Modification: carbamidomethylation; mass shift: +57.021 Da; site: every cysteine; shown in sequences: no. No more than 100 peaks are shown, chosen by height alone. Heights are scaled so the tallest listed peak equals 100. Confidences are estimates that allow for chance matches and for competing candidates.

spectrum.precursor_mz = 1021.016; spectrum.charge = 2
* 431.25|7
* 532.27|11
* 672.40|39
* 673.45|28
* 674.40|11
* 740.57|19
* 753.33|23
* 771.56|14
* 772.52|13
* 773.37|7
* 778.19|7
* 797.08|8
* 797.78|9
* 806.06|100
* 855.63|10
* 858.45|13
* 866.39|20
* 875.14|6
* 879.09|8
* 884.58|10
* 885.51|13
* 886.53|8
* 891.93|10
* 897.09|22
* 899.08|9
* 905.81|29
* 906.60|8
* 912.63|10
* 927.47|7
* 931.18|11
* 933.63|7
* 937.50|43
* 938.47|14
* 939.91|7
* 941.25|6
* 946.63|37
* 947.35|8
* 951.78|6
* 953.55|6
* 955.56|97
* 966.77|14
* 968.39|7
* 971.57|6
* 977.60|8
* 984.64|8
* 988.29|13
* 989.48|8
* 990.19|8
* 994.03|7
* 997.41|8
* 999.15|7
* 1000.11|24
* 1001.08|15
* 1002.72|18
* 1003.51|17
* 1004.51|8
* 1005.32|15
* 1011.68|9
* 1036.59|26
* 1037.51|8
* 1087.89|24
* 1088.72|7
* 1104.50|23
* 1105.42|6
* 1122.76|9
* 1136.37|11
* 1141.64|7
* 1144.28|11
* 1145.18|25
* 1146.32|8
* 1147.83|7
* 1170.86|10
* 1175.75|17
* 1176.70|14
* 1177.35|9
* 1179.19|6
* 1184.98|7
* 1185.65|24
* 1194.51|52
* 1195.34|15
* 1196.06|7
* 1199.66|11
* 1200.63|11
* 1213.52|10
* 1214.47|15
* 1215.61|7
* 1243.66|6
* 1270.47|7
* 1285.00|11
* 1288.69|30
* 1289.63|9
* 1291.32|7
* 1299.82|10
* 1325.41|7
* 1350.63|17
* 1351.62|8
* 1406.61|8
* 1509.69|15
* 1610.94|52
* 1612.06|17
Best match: DTDVPYSNIVALNEHAAVL (confidence 99%)
Explained intensity: 40%
Backbone bonds with an ion: 9 of 18
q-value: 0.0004
Organism: Escherichia coli
Precursor neutral mass: 2040.017 Da
Cleavage: one end was not made by the enzyme
Order not shown by the fragments: D1-D3, P5-Y6, N8-I9, N13-V18
Annotation:
753.33 → y_7
866.39 → y_8 +L
937.50 → y_9 +A
1036.59 → y_10 +V
1350.63 → y_13 +SNI
1610.94 → y_15 +PY
806.06 → y_15(2+)
855.63 → y_16(2+) +V
431.25 → b_4
778.19 → b_7 +PYS
1005.32 → b_9 +NI
1104.50 → b_10 +V
1175.75 → b_11 +A
1288.69 → b_12 +L
955.56 → b_18(2+)
875.14 → b_8-NH3
946.63 → b_18-H2O(2+)
938.47 → y_9 isotope
1037.51 → y_10 isotope
1105.42 → b_10 isotope
1176.70 → b_11 isotope
1289.63 → b_12 isotope
1351.62 → y_13 isotope
1612.06 → y_15 isotope

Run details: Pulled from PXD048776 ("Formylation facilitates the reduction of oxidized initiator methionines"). In terms of species, the sample is from Escherichia coli. Sample conditions: method: C18 nanoLC, Orbitrap Fusion Lumos, positive mode, DDA CID. Enzyme: trypsin. The fragmentation method was CID. MS2 resolution: low (0.5 m/z tolerance).